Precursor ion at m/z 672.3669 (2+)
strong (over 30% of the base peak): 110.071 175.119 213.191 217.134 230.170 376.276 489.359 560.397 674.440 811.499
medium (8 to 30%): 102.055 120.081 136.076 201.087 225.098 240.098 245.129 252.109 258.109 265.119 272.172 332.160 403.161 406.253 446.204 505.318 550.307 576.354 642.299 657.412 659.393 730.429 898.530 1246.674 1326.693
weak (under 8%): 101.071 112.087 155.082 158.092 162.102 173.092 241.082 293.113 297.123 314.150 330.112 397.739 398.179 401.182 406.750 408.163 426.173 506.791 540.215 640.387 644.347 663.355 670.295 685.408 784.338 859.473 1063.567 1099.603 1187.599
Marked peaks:
* 376.276 = y1 +K(tmt)
* 489.359 = y2 +L
* 560.397 = y3 +A
* 674.440 = y4 +N
* 811.499 = y5 +H
* 406.253 = y5++
* 898.530 = y6 +S
* 506.791 = y7++ +N
* 1099.603 = y8 +S
* 550.307 = y8++
* 1246.674 = y9 +F
* 245.129 = b2 +PF
* 332.160 = b3 +S
* 446.204 = b4 +N
* 670.295 = b6 +SH
* 784.338 = b7 +N
* 657.412 = y4-NH3
* 397.739 = y5-NH3++
* 314.150 = b3-H2O
* 217.134 = a2
* 642.299 = a6
* 663.355 = precursor-H2O++
* 225.098 = internal-SH
* 252.109 = internal-HN
* 426.173 = internal-SNSH
* 110.071 = imm H
* 120.081 = imm F
* 230.170 = whole tag
Peptide: PFSNSHNALK(tmt)
ID confidence: 99%
PTMs: a TMT 6/10/11-plex tag on K10
Molecular formula: C57[13C]4H95N16[15N]O17
Monoisotopic mass: 1342.7196 Da
Matched intensity: 66%
Bonds covered: 9 of 9
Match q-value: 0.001
Protein: Creatine kinase B-type (CKB, P12277)
Protein positions: 2-11
Organism: Homo sapiens
Neutral mass: 1342.719 Da
Order taken from the database: none

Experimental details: The sample under study is from Homo sapiens. Sample conditions: material: esophageal biopsy; multiplexed: Barrett's esophagus, paired adjacent normal and non-Barrett's control biopsies. Digestion of the proteins employed trypsin. Instrument for these spectra: Q Exactive HF-X. Charge deconvolution was applied to those fragments whose charge was readable.